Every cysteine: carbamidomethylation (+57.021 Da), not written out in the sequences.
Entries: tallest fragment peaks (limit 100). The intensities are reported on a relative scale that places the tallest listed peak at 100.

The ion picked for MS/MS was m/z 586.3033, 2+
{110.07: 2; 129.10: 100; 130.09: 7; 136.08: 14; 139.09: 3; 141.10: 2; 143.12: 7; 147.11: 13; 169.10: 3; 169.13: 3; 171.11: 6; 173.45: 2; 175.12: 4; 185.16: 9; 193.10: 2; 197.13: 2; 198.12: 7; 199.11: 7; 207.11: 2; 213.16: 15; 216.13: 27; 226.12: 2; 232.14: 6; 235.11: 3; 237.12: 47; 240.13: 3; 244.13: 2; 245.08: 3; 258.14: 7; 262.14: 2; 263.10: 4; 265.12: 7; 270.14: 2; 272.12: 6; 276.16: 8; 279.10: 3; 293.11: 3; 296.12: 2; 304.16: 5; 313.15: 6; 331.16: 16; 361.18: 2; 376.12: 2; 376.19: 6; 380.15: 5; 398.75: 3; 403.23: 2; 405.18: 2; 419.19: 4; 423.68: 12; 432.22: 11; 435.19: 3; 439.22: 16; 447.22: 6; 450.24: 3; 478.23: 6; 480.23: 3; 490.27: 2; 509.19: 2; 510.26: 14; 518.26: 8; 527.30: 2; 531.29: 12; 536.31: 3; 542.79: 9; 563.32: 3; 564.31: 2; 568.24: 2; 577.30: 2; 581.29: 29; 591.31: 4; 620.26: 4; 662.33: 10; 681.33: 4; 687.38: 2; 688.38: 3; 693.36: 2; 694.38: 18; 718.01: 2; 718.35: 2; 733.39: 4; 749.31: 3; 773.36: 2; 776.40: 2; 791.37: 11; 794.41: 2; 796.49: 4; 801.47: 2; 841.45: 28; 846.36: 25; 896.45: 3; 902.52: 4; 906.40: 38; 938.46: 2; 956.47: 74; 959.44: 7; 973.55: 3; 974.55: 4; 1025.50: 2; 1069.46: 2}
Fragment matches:
  147.11 y1
  276.16 y2
  439.22 y3
  510.26 y4
  581.29 y5
  694.38 y6
  841.45 y7
  956.47 y8
  542.79 y9++
  216.13 b2
  331.16 b3
  478.23 b4
  591.31 b5
  733.39 b7
  896.45 b8
  1025.50 b9
  129.10 y1-H2O
  130.09 y1-NH3
  258.14 y2-H2O
  938.46 y8-H2O
  198.12 b2-H2O
  199.11 b2-NH3
  313.15 b3-H2O
  450.24 a4
  563.32 a5
  577.30 precursor-H2O++
  376.19 int(DFI)
  403.23 int(FIAA)
  435.19 int(AAYE)
  447.22 int(DFIA)
  136.08 immonium Y
Match: SKDFIAAYEK (99%)
Modifications: none
Theoretical neutral mass: 1170.5921 Da
Explained intensity: 54%
Bond coverage: 9 of 9
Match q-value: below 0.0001
Source protein: Branched-chain amino acid binding protein, LivJ-like (SMUL_2131, A0AA86AN70)
Taxon: Sulfurospirillum multivorans
Observed mass: 1170.592 Da
Order not fixed by the main ion series: none
Probably mixed in: IVLPESNDER (2+, m/z 586.30): y1 175.12, b2 213.16, y2 304.16, y5 620.26, y6 749.31, y7 846.36, y8 959.44

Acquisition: The study covers Sulfurospirillum multivorans and Sulfurospirillum cavolei NBRC 109482. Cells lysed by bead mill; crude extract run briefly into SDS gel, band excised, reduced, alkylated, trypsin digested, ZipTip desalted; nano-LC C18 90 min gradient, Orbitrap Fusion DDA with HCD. enzyme=trypsin. The instrument in this experiment was Orbitrap Fusion; ions were fragmented by HCD.